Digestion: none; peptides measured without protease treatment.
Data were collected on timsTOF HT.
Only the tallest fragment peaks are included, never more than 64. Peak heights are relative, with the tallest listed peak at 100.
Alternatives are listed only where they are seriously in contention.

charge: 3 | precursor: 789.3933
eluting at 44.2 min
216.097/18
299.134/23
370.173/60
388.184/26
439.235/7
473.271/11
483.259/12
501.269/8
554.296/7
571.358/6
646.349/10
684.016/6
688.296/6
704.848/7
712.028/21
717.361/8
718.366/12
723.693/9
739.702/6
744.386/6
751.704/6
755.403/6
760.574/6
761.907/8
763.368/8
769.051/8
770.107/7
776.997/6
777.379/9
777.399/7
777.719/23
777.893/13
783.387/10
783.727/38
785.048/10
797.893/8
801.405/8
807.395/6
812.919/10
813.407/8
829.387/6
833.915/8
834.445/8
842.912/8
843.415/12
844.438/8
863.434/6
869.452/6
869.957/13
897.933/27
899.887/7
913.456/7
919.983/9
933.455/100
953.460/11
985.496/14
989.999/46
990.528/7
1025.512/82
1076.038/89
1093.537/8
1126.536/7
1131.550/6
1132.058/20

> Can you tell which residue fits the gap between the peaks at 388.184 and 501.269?
The gap amounts to 113.085; the matching residue is leucine or isoleucine (L/I) at residue mass 113.084.

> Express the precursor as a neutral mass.
From (m/z − 1.00728) × 3 we get 2365.158 Da.

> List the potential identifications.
{"NTTAIAEAWARLDHKFDLMY": "99%"}

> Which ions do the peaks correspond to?
688.30 y5, 953.46 y7, 704.85 y11^2, 797.89 y12^2, 897.93 y14^2, 933.46 y15^2, 990.00 y16^2, 1025.51 y17^2, 1076.04 y18^2, 216.10 b2, 388.18 b4, 501.27 b5, 913.46 b16^2, 299.13 b3-H2O, 370.17 b4-H2O, 483.26 b5-H2O, 554.30 b6-H2O, 473.27 a5, 783.39 precursor-H2O^3, 783.73 precursor-NH3^3

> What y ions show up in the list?
y5, y7, y11, y12, y14, y15, y16, y17 and y18.

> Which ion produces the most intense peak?
m/z 933.455 represents y15^2, namely the last 15 residues (AEAWARLDHKFDLMY), charge 2+.

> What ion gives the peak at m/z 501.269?
At m/z 501.269: b5, corresponding to the first 5 residues (NTTAI), charge 1+.